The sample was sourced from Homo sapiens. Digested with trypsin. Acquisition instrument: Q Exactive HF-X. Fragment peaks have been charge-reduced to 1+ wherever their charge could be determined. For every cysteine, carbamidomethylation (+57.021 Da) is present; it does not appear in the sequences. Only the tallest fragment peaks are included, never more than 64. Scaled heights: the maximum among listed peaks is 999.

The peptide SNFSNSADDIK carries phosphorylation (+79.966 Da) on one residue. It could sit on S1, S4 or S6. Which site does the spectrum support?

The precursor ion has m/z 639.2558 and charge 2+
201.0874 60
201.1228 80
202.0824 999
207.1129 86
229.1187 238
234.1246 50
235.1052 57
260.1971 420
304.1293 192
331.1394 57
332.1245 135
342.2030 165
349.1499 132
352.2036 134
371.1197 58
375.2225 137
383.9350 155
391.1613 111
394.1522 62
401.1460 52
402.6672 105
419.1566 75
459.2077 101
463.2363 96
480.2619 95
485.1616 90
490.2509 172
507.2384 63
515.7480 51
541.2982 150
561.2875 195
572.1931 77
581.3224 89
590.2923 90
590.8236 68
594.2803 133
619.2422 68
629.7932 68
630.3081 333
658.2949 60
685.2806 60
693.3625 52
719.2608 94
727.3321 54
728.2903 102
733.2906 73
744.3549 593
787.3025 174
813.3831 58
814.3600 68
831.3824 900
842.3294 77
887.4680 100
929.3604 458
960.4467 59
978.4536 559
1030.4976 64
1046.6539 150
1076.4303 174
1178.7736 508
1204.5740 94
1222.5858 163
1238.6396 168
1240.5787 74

ion(s): y6 at 728.2903 and y7 at 842.3294 | fits: S6 | does not fit: S4. A modification at S6 accounts for b2 at 202.0824, y8 at 929.3604 and y9 at 1076.4303, whereas one at S1 does not. SNFSNS[Phospho]ADDIK, with S6 as the site.

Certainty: 99%
Labelled peaks:
b2: 202.0824
y8-H3PO4: 831.3824
y7-H3PO4: 744.3549
y9-H3PO4: 978.4536
y8: 929.3604
y2: 260.1971
y6-H3PO4: 630.3081
internal DI: 229.1187
y5: 561.2875
y9: 1076.4303
y4: 490.2509
y3: 375.2225
b3-NH3: 332.1245
b3: 349.1499
y6: 728.2903
internal DI-CO: 201.1228
y7: 842.3294
b4-NH3: 419.1566
b6-H3PO4: 619.2422
b3-H2O: 331.1394